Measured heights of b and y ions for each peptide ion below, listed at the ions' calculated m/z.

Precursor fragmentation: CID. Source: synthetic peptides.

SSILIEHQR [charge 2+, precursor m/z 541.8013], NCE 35
175.071	4	b2
175.119	4	y1
285.143	2	y4++
288.155	21	b3
303.178	21	y2
341.685	5	y5++
390.716	1	b7++
398.227	38	y6++
401.239	26	b4
440.236	42	y3
454.745	39	b8++
454.769	39	y7++
498.285	9	y8++
514.324	9	b5
569.279	93	y4
643.366	3	b6
682.363	100	y5
780.425	13	b7
795.447	51	y6
908.484	11	b8
908.531	11	y7
995.563	1	y8

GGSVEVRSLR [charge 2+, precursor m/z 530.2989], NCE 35
175.119	23	y1
202.082	6	b3
288.203	6	y2
301.151	3	b4
315.706	100	y5++
343.185	2	b7++
375.235	26	y3
380.227	5	y6++
429.761	9	y7++
430.193	7	b5
443.243	1	b9++
473.277	12	y8++
501.788	5	y9++
630.405	9	y5
685.363	15	b7
759.447	5	y6
772.395	9	b8
858.516	7	y7
885.479	43	b9
945.548	1	y8
1002.569	1	y9

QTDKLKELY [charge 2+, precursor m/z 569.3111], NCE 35
182.081	31	y1
230.114	3	b2
237.121	1	b4++
293.663	1	b5++
295.165	20	y2
333.197	1	y5++
345.140	2	b3
357.711	1	b6++
397.245	18	y6++
424.208	7	y3
473.235	2	b4
478.774	41	b8++
505.282	4	y8++
552.303	100	y4
586.320	12	b5
665.387	17	y5
714.414	6	b6
793.482	17	y6
843.457	5	b7
908.509	13	y7
956.541	6	b8
1009.556	1	y8

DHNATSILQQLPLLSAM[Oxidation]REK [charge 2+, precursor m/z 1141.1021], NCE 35
367.136	5	b3
432.257	2	y3
438.173	8	b4
539.221	7	b5
554.773	1	b10++
579.292	3	y4
587.337	2	y10++
611.315	4	b11++
626.253	5	b6
650.329	3	y5
651.366	7	y11++
659.841	2	b12++
715.395	1	y12++
716.383	2	b13++
737.361	38	y6
739.337	20	b7
772.925	2	b14++
816.441	4	b15++
828.479	2	y14++
850.445	19	y7
852.421	28	b8
922.519	4	y16++
958.038	11	y17++
963.529	12	y8
980.480	27	b9
1003.528	9	b18++
1015.059	20	y18++
1060.582	100	y9
1068.049	17	b19++
1173.666	33	y10
1221.622	98	b11
1301.725	21	y11
1318.675	2	b12
1429.783	25	y12
1431.759	12	b13
1542.867	31	y13
1544.843	44	b14
1631.875	6	b15
1655.951	6	y14
1742.983	12	y15
1844.031	6	y16
1915.068	6	y17